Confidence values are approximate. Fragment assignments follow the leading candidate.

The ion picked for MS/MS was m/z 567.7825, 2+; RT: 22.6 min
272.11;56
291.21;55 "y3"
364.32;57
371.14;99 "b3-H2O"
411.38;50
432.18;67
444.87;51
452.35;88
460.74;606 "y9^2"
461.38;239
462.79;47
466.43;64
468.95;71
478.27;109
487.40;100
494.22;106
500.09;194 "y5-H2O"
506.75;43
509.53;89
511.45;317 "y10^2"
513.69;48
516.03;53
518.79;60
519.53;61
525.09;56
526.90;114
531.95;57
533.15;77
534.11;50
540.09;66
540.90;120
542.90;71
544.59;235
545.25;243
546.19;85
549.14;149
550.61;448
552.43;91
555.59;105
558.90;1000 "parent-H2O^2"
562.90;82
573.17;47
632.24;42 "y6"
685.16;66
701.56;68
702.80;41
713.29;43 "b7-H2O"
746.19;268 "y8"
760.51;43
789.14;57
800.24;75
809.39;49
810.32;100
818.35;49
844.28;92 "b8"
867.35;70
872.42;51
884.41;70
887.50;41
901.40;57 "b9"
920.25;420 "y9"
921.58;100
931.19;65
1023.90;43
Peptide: ITC(pam)GGNNIGSK
Match confidence: 0.75
Could also be: none close
Observed mass: 1133.550 Da

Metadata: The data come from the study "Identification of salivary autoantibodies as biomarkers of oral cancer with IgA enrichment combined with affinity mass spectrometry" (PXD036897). The sample was prepared from Homo sapiens. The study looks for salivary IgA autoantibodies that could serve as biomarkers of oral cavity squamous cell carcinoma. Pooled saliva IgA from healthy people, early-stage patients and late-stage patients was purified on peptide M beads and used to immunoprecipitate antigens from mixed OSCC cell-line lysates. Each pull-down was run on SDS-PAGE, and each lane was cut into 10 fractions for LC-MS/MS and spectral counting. Experimental condition: run type: fraction series; strain: OECM-1 and SCC4 cell lysate (mixed); material: antigens immunoprecipitated with salivary IgA; treatment: pull-down with pooled salivary IgA (peptide M beads); extract: SDS-PAGE in-gel tryptic digest; fraction: gel slice 09. Enzyme used for proteolysis: trypsin. Instrument: LTQ Orbitrap XL, CID. Expect fragment mass errors of up to 0.5 m/z.